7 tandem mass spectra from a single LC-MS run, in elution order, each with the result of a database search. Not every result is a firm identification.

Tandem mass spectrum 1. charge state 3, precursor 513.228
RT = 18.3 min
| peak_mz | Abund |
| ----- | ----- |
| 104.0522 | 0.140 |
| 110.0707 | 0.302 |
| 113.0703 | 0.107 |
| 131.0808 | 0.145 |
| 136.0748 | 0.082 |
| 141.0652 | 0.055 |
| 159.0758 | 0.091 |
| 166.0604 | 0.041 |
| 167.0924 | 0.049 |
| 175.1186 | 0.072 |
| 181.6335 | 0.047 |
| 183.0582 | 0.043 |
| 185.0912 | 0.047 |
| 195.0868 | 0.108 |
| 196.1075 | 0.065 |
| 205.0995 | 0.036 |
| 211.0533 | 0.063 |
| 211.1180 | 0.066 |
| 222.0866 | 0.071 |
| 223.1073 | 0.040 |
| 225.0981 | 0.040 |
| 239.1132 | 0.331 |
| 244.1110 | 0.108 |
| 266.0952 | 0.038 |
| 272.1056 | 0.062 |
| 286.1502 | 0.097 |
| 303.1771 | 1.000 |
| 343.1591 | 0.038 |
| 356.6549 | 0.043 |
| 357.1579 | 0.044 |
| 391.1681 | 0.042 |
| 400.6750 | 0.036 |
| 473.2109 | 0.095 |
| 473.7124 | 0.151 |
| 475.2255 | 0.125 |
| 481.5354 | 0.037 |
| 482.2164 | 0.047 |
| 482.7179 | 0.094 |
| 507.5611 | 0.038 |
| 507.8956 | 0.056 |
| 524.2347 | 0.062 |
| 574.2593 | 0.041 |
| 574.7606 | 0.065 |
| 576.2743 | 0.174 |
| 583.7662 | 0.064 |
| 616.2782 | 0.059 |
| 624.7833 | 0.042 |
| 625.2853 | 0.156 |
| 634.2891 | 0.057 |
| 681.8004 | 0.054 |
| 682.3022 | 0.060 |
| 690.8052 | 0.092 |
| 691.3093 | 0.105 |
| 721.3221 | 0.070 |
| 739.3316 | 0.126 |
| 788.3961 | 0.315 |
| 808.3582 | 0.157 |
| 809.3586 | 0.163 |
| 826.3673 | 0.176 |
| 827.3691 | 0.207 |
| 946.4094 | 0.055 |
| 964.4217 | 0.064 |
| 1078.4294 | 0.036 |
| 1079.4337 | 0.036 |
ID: GTMTTT(-18.01)HSYTGDQR
Match probability: 40%
Also possible: GTMTT(-18.01)THSYTGDQR 40%; GTMTTTHS(-18.01)YTGDQR 5%
The fragments leave the site open.
Fragment matches (top candidate): Imm-M 104.0522, Imm-H 110.0707, a2 131.0808, Imm-Y 136.0748, b2-H2O 141.0652, b2 159.0758, y1 175.1186, TT(-18.01) internal 185.0912, HS internal 225.0981, b3-H2O 272.1056, y2-NH3 286.1502, y2 303.1771, b7++ 356.6549, b4 391.1681, y8-H2O++ 473.2109, y4 475.2255, y8++ 482.2164, y10++ 574.2593, y5 576.2743, y11++ 624.7833, y6-H2O 721.3221, y6 739.3316, y7-H2O 808.3582, y7-H2O M+1 809.3586, y7 826.3673

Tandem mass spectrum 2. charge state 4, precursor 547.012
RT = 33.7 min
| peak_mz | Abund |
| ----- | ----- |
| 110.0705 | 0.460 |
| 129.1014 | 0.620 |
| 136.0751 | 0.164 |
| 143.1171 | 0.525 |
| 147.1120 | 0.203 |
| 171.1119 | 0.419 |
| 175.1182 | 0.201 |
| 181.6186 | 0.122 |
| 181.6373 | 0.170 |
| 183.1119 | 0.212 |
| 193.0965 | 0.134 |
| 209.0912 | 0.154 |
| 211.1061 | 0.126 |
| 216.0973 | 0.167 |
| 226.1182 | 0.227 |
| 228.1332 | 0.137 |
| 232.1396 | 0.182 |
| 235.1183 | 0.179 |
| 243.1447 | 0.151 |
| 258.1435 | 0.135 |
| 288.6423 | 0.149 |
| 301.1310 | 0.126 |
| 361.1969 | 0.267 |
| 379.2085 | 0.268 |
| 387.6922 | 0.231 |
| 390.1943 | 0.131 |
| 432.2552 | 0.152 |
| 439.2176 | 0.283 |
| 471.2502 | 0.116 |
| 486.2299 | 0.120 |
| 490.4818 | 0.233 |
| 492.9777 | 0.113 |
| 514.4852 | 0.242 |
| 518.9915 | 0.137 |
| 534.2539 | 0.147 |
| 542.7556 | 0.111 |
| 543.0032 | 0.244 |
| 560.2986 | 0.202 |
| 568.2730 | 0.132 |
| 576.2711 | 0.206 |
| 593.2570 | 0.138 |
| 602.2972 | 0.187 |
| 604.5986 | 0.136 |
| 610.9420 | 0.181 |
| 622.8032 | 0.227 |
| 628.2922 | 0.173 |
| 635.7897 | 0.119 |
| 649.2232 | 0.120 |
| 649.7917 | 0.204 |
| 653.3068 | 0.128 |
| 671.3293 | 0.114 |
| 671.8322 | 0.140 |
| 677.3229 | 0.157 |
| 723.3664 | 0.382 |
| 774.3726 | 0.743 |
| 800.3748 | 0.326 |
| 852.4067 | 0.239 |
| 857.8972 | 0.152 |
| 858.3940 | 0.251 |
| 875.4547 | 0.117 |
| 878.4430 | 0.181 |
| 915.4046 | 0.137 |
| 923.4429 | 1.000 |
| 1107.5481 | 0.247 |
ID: LNKDN(+0.98)GSNPHGYLPTHYEK
Match probability: 95%
Share of listed intensity explained: 44% | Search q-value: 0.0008
Fragment matches: Imm-H 110.0705, y1-H2O 129.1014, Imm-Y 136.0751, y1 147.1120, b2-NH3 211.1061, b2 228.1332, y2-H2O 258.1435, y4++ 288.6423, y6++ 387.6922, y3 439.2176, b4 471.2502, precursor-NH3++++ 542.7556, precursor-NH3++++ M+1 543.0032, b5-H2O 568.2730, y4 576.2711, y10++ 622.8032, b12++ 649.7917, y17+++ 653.3068, y11++ 671.3293, y11++ M+1 671.8322, y5 677.3229, y6 774.3726, y14++ 800.3748, y15++ 857.8972, y15++ M+1 858.3940, y16++ 915.4046, y9 1107.5481

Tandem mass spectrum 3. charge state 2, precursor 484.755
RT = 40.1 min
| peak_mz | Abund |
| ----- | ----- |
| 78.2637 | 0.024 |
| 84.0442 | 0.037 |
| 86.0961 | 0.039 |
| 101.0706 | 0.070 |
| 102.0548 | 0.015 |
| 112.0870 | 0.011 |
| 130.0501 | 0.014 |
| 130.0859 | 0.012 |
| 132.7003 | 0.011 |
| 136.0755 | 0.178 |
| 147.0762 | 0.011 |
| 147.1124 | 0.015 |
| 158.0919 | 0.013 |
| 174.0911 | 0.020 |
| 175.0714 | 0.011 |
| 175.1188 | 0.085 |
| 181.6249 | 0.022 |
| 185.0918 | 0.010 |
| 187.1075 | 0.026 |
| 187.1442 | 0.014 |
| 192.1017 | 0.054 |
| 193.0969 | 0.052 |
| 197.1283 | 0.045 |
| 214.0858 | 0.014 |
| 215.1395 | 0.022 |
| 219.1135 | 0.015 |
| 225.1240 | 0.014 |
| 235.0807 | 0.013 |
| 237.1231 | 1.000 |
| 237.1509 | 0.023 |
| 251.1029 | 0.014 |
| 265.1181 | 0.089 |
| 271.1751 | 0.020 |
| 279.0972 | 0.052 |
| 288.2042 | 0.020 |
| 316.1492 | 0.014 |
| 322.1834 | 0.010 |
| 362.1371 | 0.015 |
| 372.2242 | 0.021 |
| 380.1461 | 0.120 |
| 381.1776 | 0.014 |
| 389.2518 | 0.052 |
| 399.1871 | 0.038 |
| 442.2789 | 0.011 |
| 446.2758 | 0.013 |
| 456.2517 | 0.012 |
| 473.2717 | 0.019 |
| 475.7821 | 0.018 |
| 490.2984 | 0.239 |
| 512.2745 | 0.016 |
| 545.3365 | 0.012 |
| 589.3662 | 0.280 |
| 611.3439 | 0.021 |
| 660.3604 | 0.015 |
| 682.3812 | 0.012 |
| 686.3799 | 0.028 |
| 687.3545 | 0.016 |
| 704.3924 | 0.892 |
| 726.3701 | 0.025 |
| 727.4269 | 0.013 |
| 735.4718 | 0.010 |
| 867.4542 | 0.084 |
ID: TYDVTTIR
Match probability: 99%
Share of listed intensity explained: 82% | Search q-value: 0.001 | Termini: one end was not made by the enzyme
Fragment matches: Imm-L/I 86.0961, Imm-R-NH3 112.0870, Imm-Y 136.0755, y1-NH3 158.0919, y1 175.1188, TI-CO internal 187.1442, TI-H2O internal 197.1283, TI internal 215.1395, a2 237.1231, YD-CO internal 251.1029, b2 265.1181, y2-NH3 271.1751, YD internal 279.0972, y2 288.2042, DVT internal 316.1492, b3-H2O 362.1371, y3-NH3 372.2242, b3 380.1461, y3 389.2518, y4-NH3 473.2717, y4 490.2984, y5 589.3662, y6-H2O 686.3799, y6 704.3924, y7 867.4542

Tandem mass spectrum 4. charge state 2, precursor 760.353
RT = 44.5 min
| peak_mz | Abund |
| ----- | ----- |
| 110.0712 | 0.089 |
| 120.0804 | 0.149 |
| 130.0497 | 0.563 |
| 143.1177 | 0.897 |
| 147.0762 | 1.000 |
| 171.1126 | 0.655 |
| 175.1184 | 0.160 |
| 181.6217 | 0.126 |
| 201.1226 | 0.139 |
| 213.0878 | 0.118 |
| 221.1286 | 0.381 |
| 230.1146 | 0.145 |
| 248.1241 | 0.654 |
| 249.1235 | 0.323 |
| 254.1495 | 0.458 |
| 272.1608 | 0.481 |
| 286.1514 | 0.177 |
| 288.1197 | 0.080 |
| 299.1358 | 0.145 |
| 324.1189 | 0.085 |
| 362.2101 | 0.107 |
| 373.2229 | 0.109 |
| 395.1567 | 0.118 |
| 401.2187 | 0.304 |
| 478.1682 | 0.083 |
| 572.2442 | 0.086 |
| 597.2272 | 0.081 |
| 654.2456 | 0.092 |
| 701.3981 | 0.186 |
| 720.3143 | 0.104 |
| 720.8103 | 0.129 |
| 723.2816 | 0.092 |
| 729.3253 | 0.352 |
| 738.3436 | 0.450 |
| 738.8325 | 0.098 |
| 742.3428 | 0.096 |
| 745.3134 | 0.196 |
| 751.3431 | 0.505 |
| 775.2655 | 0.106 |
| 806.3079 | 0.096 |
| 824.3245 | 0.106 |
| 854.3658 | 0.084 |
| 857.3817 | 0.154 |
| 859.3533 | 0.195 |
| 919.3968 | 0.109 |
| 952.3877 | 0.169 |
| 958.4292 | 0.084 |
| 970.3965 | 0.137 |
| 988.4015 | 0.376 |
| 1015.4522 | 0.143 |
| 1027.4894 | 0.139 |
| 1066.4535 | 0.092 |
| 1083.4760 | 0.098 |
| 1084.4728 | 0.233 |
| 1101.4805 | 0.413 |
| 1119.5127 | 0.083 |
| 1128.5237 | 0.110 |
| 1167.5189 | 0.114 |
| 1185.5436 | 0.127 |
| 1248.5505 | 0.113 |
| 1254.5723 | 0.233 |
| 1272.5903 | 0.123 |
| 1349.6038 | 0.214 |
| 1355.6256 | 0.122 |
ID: AVTFIENHDTGSTQ
Match probability: 99%
Share of listed intensity explained: 68% | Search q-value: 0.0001 | Termini: one end was not made by the enzyme
Fragment matches: Imm-H 110.0712, Imm-F 120.0804, y1-NH3 130.0497, a2 143.1177, y1 147.0762, b2 171.1126, VT internal 201.1226, TF-CO internal 221.1286, y2-H2O 230.1146, y2 248.1241, TF internal 249.1235, b3-H2O 254.1495, b3 272.1608, TFI internal 362.2101, b4-H2O 401.2187, y7 745.3134, precursor-H2O++ 751.3431, y8 859.3533, y9-H2O 970.3965, y9 988.4015, b9 1027.4894, y10-H2O 1083.4760, y10 1101.4805, b10 1128.5237, b11 1185.5436, y11 1248.5505, b12-H2O 1254.5723, b12 1272.5903, y12 1349.6038, b13-H2O 1355.6256

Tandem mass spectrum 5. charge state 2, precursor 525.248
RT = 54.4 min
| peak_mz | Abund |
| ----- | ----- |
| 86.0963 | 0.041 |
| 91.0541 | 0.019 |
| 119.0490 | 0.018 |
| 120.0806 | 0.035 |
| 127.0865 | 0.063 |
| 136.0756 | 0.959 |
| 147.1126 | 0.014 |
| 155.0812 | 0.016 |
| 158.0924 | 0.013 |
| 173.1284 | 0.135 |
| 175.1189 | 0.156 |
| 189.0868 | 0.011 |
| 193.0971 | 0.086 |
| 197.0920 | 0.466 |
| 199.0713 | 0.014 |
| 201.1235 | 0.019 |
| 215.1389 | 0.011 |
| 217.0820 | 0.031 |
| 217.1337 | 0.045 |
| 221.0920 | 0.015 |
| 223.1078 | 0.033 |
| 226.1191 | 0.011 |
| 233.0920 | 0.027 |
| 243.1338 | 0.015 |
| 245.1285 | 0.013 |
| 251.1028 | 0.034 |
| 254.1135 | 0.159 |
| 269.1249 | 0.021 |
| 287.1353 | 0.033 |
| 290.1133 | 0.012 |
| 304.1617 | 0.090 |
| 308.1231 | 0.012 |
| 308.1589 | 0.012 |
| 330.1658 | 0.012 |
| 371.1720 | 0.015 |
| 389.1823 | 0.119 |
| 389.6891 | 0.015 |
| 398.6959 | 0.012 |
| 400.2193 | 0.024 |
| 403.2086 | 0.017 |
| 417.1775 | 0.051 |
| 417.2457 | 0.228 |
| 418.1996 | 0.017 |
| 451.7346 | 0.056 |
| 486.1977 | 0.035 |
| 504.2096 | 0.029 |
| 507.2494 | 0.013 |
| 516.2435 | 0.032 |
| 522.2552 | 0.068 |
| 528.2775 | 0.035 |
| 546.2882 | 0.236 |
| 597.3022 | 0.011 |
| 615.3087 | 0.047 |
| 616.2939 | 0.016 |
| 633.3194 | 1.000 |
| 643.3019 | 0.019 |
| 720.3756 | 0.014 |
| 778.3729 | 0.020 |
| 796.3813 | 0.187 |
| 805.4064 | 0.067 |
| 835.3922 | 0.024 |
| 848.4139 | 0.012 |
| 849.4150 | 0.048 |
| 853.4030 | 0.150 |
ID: VN(-17.03)GYSEIER
Match probability: 75%
Also possible: other 25%
Fragment matches: Imm-L/I 86.0963, Imm-Y 136.0756, y1-NH3 158.0924, y1 175.1189, SE-CO internal 189.0868, GY-CO internal 193.0971, b2 197.0920, SE-H2O internal 199.0713, EI-CO internal 215.1389, SE internal 217.0820, GY internal 221.0920, YS-CO internal 223.1078, a3 226.1191, YS-H2O internal 233.0920, EI internal 243.1338, YS internal 251.1028, b3 254.1135, y2-NH3 287.1353, GYS-H2O internal 290.1133, y2 304.1617, GYS internal 308.1231, y5-H2O++ 308.1589, SEI internal 330.1658, a4 389.1823, y6-H2O++ 389.6891, y6++ 398.6959, y3-NH3 400.2193, b4 417.1775, y3 417.2457, y7-H2O++ 418.1996, b5-H2O 486.1977, b5 504.2096, precursor-H2O++ 516.2435, y4-H2O 528.2775, y4 546.2882, y5-H2O 615.3087, y5-NH3 616.2939, y5 633.3194, y6-H2O 778.3729, y6 796.3813, y7-H2O 835.3922, y7 853.4030

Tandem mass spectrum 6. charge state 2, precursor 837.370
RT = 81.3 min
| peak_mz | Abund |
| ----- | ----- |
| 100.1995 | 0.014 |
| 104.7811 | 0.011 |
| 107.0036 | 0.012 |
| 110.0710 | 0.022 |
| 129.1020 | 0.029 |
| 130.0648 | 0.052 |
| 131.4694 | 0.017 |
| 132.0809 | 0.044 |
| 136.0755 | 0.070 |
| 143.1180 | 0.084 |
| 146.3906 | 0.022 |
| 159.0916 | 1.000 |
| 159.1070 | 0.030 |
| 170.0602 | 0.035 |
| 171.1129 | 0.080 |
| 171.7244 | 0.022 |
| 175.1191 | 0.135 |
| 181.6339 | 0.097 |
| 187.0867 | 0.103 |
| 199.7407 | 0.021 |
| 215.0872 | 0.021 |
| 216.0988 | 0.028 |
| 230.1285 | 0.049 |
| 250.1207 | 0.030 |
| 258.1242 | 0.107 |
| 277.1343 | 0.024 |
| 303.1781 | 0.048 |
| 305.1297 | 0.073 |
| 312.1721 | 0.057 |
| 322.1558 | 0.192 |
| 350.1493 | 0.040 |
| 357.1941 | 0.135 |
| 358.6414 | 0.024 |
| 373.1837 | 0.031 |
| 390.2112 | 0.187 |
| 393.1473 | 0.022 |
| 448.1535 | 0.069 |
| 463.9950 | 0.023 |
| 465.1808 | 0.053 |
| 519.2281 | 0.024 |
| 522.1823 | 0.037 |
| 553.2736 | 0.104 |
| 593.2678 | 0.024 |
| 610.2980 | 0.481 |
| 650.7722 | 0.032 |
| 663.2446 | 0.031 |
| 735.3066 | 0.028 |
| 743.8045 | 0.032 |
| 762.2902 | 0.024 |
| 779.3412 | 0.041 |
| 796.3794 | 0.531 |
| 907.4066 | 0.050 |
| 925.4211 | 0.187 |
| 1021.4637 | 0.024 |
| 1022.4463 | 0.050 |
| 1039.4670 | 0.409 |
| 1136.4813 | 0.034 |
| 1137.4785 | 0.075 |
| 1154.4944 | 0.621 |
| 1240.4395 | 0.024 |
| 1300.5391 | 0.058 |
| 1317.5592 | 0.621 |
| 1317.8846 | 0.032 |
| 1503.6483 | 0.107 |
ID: VAWYDNEWGYSQR
Match probability: 99%
Share of listed intensity explained: 84% | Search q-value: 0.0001 | Termini: one end was not made by the enzyme
Fragment matches: Imm-Y 136.0755, a2 143.1180, Imm-W 159.0916, b2 171.1129, y1 175.1191, SQ internal 216.0988, AW-CO internal 230.1285, AW internal 258.1242, y2 303.1781, WY-CO internal 322.1558, WY internal 350.1493, b3 357.1941, y3-NH3 373.1837, y3 390.2112, WYD internal 465.1808, YDNE internal 522.1823, y4 553.2736, y5-NH3 593.2678, y5 610.2980, y10-NH3++ 650.7722, y11-NH3++ 743.8045, y6 796.3794, y7-H2O 907.4066, y7 925.4211, y8-H2O 1021.4637, y8-NH3 1022.4463, y8 1039.4670, y9-H2O 1136.4813, y9-NH3 1137.4785, y9 1154.4944, y10-NH3 1300.5391, y10 1317.5592, y11 1503.6483

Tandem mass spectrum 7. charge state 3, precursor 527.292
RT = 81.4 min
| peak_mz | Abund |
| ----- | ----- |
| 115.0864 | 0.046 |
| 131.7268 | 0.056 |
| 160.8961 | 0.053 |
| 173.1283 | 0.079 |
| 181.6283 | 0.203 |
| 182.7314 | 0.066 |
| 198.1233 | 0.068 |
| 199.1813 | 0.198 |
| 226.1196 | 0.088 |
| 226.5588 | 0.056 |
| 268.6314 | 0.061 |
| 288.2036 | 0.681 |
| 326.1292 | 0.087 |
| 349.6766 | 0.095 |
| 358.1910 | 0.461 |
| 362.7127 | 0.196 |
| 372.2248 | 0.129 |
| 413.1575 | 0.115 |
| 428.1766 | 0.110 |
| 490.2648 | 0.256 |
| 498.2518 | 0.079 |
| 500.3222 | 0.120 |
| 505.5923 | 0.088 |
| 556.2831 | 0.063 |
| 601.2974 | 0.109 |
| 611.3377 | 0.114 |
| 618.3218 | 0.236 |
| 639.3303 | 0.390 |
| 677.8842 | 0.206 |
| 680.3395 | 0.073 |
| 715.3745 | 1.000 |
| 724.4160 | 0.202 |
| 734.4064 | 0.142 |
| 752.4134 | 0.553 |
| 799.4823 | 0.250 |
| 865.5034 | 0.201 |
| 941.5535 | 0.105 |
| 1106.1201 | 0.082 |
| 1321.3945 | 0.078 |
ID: LSMGHILIPQSDLR
Match probability: 90%
Share of listed intensity explained: 69% | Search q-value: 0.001 | Termini: one end was not made by the enzyme
Fragment matches: a2 173.1283, PQ-CO internal 198.1233, PQ internal 226.1196, y2 288.2036, MGH internal 326.1292, y6-NH3++ 349.6766, y6++ 358.1910, SMGH internal 413.1575, PQSD internal 428.1766, y4 490.2648, y5-NH3 601.2974, a6 611.3377, y5 618.3218, b6 639.3303, y6 715.3745, a7 724.4160, b7-H2O 734.4064, b7 752.4134, b8 865.5034

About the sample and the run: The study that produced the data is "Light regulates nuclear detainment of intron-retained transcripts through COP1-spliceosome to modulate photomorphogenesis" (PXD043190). Species sampled: Arabidopsis thaliana. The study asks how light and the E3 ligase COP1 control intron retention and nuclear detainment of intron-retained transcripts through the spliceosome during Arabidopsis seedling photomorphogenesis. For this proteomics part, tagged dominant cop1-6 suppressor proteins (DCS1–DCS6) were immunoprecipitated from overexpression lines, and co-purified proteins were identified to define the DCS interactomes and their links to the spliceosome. The protease here was trypsin. Fragmentation by HCD; spectra measured on Orbitrap Fusion.